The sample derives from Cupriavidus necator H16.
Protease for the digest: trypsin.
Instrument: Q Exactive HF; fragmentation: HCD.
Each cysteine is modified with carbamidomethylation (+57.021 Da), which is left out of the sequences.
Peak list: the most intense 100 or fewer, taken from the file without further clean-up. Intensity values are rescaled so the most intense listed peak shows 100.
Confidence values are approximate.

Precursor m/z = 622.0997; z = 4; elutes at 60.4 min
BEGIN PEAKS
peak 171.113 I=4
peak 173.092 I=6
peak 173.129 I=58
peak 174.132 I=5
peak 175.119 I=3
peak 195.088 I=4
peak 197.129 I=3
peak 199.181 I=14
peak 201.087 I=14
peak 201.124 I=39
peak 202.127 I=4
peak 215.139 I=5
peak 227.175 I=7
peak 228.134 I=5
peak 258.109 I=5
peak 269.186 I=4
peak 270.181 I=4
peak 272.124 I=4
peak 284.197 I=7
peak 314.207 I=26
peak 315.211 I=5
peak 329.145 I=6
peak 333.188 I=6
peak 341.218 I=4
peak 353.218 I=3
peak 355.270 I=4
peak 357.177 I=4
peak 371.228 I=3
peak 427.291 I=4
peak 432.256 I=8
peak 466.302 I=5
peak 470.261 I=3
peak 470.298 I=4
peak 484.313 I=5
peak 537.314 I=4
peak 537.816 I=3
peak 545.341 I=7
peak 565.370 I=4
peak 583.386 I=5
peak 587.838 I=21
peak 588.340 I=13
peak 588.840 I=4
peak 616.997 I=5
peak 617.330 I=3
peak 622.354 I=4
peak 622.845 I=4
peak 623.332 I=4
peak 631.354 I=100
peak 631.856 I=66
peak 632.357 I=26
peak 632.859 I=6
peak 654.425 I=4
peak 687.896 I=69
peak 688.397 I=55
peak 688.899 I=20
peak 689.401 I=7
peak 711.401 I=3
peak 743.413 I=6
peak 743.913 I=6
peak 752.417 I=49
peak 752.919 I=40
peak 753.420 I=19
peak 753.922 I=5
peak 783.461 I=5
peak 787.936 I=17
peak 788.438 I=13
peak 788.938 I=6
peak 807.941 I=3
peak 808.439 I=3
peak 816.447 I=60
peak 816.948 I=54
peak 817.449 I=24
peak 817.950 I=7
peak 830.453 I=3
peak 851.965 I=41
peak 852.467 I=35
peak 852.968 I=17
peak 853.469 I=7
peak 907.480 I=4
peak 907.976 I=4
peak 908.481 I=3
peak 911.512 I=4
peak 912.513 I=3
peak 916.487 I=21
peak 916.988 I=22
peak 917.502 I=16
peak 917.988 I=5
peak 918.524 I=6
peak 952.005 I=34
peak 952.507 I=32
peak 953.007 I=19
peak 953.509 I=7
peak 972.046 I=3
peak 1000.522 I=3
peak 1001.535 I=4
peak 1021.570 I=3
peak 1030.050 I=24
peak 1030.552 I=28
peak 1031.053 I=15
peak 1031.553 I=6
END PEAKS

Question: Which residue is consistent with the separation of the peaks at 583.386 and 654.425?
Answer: The gap comes to 71.039. The residue that fits is alanine (A), residue mass 71.037.

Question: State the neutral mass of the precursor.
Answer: Result 2484.370 Da; calc: (m/z − 1.00728) × 4.

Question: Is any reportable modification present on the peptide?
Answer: No.

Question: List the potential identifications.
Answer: SIIIGVAEAGAEISTRPFQLVTGR
Match confidence: 0.99

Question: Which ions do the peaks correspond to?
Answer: 171.113 internal IG, 173.092 internal AE-CO, 173.129 a2, 174.132 a2 13C, 175.119 y1, 199.181 internal II-CO, 201.087 internal AE, 201.124 b2, 202.127 b2 13C, 227.175 internal II, 228.134 internal GVA, 258.109 internal EAG, 270.181 internal IGV, 272.124 internal AEA, 284.197 internal IIG, 314.207 b3, 315.211 b3 13C, 329.145 internal AEAG, 333.188 y3, 341.218 internal QLV, 357.177 internal GVAE, 371.228 internal LVTG, 427.291 b4, 432.256 y4, 466.302 b5-H2O, 484.313 b5, 537.314 y9++, 537.816 y9++ 13C, 545.341 y5, 565.370 b6-H2O, 583.386 b6, 587.838 y10++, 588.340 y10++ 13C, 588.840 y10++ 13C2, 631.354 y11++, 631.856 y11++ 13C, 632.357 y11++ 13C2, 632.859 y11++ 13C3, 654.425 b7, 687.896 y12++, 688.397 y12++ 13C, 688.899 y12++ 13C2, 689.401 y12++ 13C3, 743.413 y13-H2O++, 743.913 y13-H2O++ 13C, 752.417 y13++, 752.919 y13++ 13C, 753.420 y13++ 13C2, 753.922 y13++ 13C3, 783.461 b8, 787.936 y14++, 788.438 y14++ 13C, 788.938 y14++ 13C2, 807.941 y15-NH3++, 808.439 y15-NH3++ 13C, 816.447 y15++, 816.948 y15++ 13C, 817.449 y15++ 13C2, 817.950 y15++ 13C3, 851.965 y16++, 852.467 y16++ 13C, 852.968 y16++ 13C2, 853.469 y16++ 13C3, 907.480 y17-H2O++, 907.976 y17-H2O++ 13C, 908.481 y17-H2O++ 13C2, 911.512 b10, 912.513 b10 13C, 916.487 y17++, 916.988 y17++ 13C, 952.005 y18++, 952.507 y18++ 13C, 953.007 y18++ 13C2, 953.509 y18++ 13C3, 1001.535 y19++, 1030.050 y20++, 1030.552 y20++ 13C, 1031.053 y20++ 13C2, 1031.553 y20++ 13C3

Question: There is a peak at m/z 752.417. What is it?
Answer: The peak at m/z 752.417 is y13++: the last 13 residues (EISTRPFQLVTGR), charge 2+.

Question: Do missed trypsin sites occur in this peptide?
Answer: None present.

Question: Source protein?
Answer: S-(hydroxymethyl)glutathione dehydrogenase (adhC, Q0K1Y8), residues 283 to 306.

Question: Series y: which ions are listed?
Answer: y1, y3, y4, y5, y9, y10, y11, y12, y13, y14, y15, y16, y17, y18, y19 and y20.